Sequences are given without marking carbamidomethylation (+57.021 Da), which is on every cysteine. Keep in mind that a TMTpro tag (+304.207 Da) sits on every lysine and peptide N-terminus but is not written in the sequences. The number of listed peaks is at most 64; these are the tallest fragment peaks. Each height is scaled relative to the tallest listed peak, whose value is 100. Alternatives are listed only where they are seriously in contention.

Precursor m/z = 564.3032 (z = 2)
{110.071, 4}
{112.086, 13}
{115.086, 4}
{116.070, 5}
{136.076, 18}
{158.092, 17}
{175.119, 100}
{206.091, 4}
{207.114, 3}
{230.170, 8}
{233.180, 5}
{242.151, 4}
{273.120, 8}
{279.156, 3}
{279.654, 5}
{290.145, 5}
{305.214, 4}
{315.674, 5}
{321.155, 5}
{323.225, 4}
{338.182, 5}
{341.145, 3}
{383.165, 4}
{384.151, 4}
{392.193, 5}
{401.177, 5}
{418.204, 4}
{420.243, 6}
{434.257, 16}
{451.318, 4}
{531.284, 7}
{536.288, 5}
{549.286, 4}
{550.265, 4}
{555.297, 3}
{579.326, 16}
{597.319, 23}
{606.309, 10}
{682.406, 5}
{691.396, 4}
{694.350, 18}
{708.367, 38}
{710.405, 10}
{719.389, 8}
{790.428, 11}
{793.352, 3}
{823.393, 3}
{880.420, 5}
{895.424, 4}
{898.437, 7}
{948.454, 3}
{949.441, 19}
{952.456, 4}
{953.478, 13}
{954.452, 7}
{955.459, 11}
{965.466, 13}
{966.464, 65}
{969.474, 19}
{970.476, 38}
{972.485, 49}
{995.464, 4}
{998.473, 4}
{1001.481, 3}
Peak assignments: 112.086 is imm(R-NH3), 136.076 is imm(Y), 158.092 is y1-NH3, 175.119 is y1, 242.151 is int GIA, 305.214 is cleaved tag, 321.155 is y2-NH3, 338.182 is y2, 392.193 is y3-NH3, 420.243 is b1, 549.286 is b2, 555.297 is precursor-H2O^2, 579.326 is y5, 606.309 is b3, 691.396 is a4, 708.367 is y6, 719.389 is b4, 790.428 is b5, 953.478 is b6
Call: DEGIAYR
Est. probability: 98%
Calculated mass: 1126.5943 Da
Precursor mass error: -2.2 ppm
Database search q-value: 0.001
Precursor neutral mass: 1126.592 Da
Cleavage: one end was not made by the enzyme
Order not fixed by the main ion series: none

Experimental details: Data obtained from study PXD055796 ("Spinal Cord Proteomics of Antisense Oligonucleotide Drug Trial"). The sample under study is from Homo sapiens. The sample: run type: fraction series; material: spinal cord tissue; extract: high-pH reversed-phase peptide fraction; fraction: 43. Proteolysis was carried out with trypsin. The measurements used Orbitrap Astral as the mass spectrometer and HCD for fragmentation.